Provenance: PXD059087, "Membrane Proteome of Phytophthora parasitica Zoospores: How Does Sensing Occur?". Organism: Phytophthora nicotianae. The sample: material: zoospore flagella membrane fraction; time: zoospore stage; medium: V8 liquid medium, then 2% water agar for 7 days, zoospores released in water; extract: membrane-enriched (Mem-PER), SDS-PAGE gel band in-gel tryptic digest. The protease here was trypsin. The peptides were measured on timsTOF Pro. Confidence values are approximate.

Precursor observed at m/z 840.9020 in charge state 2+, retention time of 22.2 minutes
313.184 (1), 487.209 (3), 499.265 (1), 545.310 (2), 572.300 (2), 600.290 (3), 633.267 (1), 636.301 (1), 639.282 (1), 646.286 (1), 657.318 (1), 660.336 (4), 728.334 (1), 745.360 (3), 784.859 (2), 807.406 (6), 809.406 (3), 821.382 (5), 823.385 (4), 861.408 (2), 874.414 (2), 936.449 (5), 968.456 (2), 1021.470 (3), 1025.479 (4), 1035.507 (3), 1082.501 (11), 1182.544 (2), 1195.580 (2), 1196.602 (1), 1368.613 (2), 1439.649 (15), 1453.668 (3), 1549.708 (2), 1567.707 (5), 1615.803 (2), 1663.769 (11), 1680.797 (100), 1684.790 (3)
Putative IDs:
1. IQAGEM(+15.99)VEFN(+0.98)NGNIK	0.60
2. IQAGEM(+15.99)VEFNN(+0.98)GNIK	0.30
3. IQAGEM(+15.99)VEFNNGN(+0.98)IK	0.05
The doubt is over which residue is modified.
Protein match: ATP synthase subunit alpha (atp1, A0A222AK68) | Organism: Phytophthora nicotianae
What each peak is, assuming the first: 313.18 b3, 545.31 y5, 646.29 b6, 660.34 y6, 728.33 b7-NH3, 745.36 b7, 807.41 y7, 874.41 b8, 936.45 y8, 1021.47 b9, 1035.51 y9, 1182.54 y10, 1368.61 y12, 1439.65 y13, 1549.71 y14-H2O, 1567.71 y14, 1680.80 precursor